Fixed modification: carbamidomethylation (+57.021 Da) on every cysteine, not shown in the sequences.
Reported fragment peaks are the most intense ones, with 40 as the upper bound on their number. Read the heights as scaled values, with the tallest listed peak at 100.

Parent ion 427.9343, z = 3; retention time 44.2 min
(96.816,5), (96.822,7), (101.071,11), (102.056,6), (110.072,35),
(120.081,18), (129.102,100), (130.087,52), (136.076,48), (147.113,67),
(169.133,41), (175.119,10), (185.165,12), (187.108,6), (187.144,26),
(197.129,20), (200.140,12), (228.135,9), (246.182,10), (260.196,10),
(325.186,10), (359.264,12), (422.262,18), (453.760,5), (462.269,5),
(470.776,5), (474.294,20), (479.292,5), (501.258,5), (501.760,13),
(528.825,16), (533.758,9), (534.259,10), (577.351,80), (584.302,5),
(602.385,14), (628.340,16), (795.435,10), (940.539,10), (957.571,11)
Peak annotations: {"immonium Q": 101.071, "y1-H2O": 129.102, "y1-NH3": 130.087, "y1": 147.113, "int PV-CO": 169.133, "int PV": 197.129, "int VQ-CO": 200.140, "int VQ": 228.135, "y2": 260.196, "int PVQ": 325.186, "y3": 359.264, "parent-NH3(3+)": 422.262, "b8-NH3(2+)": 453.760, "b8(2+)": 462.269, "y8-NH3(2+)": 470.776, "y4": 474.294, "y8(2+)": 479.292, "y9(2+)": 528.825, "y10(2+)": 577.351, "y5": 602.385, "y8-NH3": 940.539, "y8": 957.571}
Proposed peptides:
  KPVQNLKDVLK (firm)
Modifications: none | Elemental formula: C58H104N16O16 | Monoisotopic mass: 1280.7816 Da | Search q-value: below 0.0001 | From protein: Colicin I receptor (cirA, P17315) | Location: 62-72 | Measured neutral mass: 1280.781 Da

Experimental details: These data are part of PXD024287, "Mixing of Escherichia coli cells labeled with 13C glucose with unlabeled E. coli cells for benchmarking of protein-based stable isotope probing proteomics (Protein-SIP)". Organism(s): Escherichia coli. The sample: strain: K-12; material: cell pellet; medium: M9 minimal medium with glucose. Protease: trypsin. Fragmentation by HCD; spectra measured on Q Exactive Plus.